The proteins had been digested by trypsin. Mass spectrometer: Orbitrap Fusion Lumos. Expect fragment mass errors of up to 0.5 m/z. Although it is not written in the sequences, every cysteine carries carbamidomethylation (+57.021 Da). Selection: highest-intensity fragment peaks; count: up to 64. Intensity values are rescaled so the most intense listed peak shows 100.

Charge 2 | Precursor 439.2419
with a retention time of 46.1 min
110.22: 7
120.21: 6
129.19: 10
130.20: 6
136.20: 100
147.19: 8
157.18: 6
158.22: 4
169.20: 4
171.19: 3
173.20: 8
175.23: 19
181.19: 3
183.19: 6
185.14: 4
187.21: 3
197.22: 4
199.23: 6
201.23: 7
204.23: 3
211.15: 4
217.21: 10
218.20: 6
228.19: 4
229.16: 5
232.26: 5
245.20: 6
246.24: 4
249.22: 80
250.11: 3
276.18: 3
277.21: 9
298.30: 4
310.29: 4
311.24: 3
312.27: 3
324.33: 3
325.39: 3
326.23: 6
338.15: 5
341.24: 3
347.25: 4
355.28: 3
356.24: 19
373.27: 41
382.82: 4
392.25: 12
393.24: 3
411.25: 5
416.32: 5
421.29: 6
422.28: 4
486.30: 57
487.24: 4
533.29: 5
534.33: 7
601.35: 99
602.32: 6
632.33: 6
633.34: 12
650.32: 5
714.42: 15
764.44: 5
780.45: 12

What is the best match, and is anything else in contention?
YIDIPTR (99%)

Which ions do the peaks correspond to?
157.18 y1-H2O, 175.23 y1, 249.22 a2, 276.18 y2, 277.21 b2, 355.28 y3-H2O, 356.24 y3-NH3, 373.27 y3, 392.25 b3, 393.24 b3 13C, 486.30 y4, 601.35 y5, 714.42 y6

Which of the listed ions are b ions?
b2 and b3.

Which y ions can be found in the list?
y1, y2, y3, y4, y5 and y6.